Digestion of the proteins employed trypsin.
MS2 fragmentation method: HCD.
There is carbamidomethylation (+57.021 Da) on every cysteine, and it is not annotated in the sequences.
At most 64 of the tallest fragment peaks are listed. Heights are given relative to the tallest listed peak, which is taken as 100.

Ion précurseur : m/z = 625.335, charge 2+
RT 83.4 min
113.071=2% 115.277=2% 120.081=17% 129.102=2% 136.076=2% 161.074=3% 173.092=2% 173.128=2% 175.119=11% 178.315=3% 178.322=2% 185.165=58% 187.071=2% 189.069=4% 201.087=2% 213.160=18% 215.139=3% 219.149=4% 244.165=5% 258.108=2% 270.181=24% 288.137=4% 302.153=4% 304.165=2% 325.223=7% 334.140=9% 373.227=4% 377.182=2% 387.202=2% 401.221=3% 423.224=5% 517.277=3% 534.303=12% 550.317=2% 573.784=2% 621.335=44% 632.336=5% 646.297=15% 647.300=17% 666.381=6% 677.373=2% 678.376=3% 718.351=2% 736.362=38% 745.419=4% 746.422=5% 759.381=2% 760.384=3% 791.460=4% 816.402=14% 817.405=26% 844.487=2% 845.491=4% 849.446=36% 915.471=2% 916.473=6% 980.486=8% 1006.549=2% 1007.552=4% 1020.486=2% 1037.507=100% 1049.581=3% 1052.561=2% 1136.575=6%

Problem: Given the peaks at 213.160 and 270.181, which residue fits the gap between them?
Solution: The spacing comes out at 57.021. That corresponds to glycine (G), residue mass 57.021.

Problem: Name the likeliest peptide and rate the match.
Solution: LVGMLDSPYVR
Assignment confidence: very strong, 99%

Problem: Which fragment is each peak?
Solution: y1 at 175.119, y4 at 534.303, y5 at 621.335, y6 at 736.362, y7 at 849.446, y8 at 980.486, y9 at 1037.507, y10 at 1136.575, b2 at 213.160, b3 at 270.181, b4 at 401.221, y4-17 at 517.277, y6-18 at 718.351, y9-17 at 1020.486, a2 at 185.165, a4 at 373.227, int GM-28 at 161.074, int GM at 189.069, int VGM at 288.137, int GML at 302.153, imm Y at 136.076
Probable second peptide in the scan: ADFVGLPCVDR/2 at m/z 624.81, with b2 at 187.071, b3 at 334.140, y5 at 646.297, y6 at 759.381, y7 at 816.402, y8 at 915.471